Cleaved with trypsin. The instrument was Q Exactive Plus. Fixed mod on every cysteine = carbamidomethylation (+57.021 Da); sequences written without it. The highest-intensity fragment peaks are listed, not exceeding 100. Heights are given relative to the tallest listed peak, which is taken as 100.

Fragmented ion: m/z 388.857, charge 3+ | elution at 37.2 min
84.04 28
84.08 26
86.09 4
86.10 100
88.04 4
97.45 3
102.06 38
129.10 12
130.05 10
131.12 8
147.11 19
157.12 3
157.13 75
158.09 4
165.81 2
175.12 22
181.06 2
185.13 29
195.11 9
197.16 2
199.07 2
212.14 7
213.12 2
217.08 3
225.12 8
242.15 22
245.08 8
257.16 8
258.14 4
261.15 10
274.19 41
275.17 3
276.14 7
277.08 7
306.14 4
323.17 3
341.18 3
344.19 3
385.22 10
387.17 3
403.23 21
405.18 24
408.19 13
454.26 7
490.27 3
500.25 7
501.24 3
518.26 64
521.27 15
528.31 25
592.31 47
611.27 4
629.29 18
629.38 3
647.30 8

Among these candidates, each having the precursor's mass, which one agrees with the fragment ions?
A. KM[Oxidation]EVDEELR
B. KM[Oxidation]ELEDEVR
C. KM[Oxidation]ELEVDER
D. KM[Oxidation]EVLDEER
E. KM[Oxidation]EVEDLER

B - KM[Oxidation]ELEDEVR. Count the b and y ions that match: 3 for A, 7 for B, 5 for C, 3 for D and 3 for E.

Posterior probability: 99%
Explained peaks:
- 175.12: y1 +R
- 274.19: y2 +V
- 403.23: y3 +E
- 276.14: b2 +KM[Oxidation]
- 405.18: b3 +E
- 518.26: b4 +L
- 647.30: b5 +E
- 158.09: y1-NH3
- 257.16: y2-NH3
- 385.22: y3-H2O
- 212.14: b2-CH4SO
- 341.18: b3-CH4SO
- 387.17: b3-H2O
- 454.26: b4-CH4SO
- 500.25: b4-H2O
- 501.24: b4-NH3
- 629.29: b5-H2O
- 490.27: a4
- 217.08: internal ED-CO
- 245.08: internal ED
- 277.08: internal M[Oxidation]E
- 84.04: immonium E-H2O
- 84.08: immonium K-NH3
- 86.10: immonium L/I
- 88.04: immonium D
- 102.06: immonium E